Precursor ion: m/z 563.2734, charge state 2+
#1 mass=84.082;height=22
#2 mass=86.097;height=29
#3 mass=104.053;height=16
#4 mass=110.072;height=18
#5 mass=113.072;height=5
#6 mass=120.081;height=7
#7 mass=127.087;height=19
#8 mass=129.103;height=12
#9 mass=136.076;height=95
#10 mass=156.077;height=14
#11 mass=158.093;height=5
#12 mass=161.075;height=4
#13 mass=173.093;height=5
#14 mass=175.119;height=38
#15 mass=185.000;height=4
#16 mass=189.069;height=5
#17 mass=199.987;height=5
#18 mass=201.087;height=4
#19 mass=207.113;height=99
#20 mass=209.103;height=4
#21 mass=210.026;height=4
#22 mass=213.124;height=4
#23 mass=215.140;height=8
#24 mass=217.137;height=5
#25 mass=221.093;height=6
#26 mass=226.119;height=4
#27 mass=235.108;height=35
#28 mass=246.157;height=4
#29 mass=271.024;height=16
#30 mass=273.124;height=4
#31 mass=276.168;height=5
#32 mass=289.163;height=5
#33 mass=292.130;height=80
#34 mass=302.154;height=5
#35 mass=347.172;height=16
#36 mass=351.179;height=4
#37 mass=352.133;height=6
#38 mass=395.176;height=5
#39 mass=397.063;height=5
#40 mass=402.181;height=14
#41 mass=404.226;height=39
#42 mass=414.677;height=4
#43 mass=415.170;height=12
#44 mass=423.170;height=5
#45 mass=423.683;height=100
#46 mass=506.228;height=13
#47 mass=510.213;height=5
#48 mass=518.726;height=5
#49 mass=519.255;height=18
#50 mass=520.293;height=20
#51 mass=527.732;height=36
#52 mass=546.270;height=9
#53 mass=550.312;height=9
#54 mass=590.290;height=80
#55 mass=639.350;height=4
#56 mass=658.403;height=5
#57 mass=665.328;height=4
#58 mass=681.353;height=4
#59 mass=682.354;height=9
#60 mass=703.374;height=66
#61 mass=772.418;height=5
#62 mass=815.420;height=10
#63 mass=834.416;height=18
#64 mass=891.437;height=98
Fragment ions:
y1	175.119
y2	276.168
y3	404.226
y4	519.255
y5	590.290
y6	703.374
y7	834.416
y8	891.437
b2	235.108
b3	292.130
b4	423.170
y1-NH3	158.093
a2	207.113
a4	395.176
int GM-CO	161.075
int GM	189.069
int YG	221.093
int GMI	302.154
int YGM	352.133
L/I immonium	86.097
M immonium	104.053
Y immonium	136.076
Ranking:
#1 AYGMIADQTR (prob. 99%)
PTMs: none
Formula: C47H76N14O16S
Calculated monoisotopic mass: 1124.5284 Da
Error: +3.4 ppm
Bond coverage: 8 of 9
Species: Candidatus Nitrospira
Measured neutral mass: 1124.532 Da

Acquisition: The specimen is from Candidatus Nitrospira inopinata. Proteomics of the comammox bacterium Nitrospira inopinata grown on guanidine or ammonium as sole substrate. The design compares protein expression between the two substrate treatments, with replicate cultures. Proteins were digested with trypsin. Spectra from Q Exactive HF, fragmentation method HCD.